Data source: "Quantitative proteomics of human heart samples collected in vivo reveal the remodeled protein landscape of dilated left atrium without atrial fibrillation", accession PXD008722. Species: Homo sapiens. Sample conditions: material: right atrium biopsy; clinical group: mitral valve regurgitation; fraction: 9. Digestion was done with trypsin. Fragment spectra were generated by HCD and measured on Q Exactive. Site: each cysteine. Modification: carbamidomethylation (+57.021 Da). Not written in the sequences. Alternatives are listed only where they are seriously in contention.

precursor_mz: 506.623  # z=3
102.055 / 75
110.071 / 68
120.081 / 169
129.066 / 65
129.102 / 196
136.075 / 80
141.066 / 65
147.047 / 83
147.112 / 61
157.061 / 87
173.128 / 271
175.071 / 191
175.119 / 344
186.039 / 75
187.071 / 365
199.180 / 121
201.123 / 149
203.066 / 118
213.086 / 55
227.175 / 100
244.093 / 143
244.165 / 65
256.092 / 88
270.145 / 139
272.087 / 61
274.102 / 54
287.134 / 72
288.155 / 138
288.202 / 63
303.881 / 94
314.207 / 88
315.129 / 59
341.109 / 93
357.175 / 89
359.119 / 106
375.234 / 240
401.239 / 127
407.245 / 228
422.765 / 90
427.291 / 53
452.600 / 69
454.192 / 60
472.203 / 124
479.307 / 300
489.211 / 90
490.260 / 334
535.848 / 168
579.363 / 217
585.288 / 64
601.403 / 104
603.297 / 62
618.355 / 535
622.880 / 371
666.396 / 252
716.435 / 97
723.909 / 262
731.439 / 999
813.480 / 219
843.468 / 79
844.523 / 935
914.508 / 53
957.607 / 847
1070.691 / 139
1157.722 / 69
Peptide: ADSSSILIIKDVTR (very strong)
Formula: C65H116N18O23; Calculated monoisotopic mass: 1516.8461 Da; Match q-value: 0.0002; From protein: Titin (TTN, Q8WZ42); Protein positions: 19877-19890; Precursor neutral mass: 1516.847 Da; Order not fixed by the main ion series: V12-T13
Peaks accounted for:
- y1, 175.12
- y3, 375.23
- y4, 490.26
- y5, 618.36
- y6, 731.44
- y7, 844.52
- y7^2, 422.77
- y8, 957.61
- y8^2, 479.31
- y9, 1070.69
- y9^2, 535.85
- y10, 1157.72
- y10^2, 579.36
- y11^2, 622.88
- y12^2, 666.40
- y13^2, 723.91
- b2, 187.07
- b3, 274.10
- b3-18, 256.09
- int(SS-18), 157.06
- int(SI-28), 173.13
- int(SS), 175.07
- int(IL-28), 199.18
- int(SI), 201.12
- int(DS), 203.07
- int(IL), 227.18
- int(SSI-18), 270.15
- int(SSI), 288.16
- int(SIL), 314.21
- int(SSIL), 401.24
- int(SILI), 427.29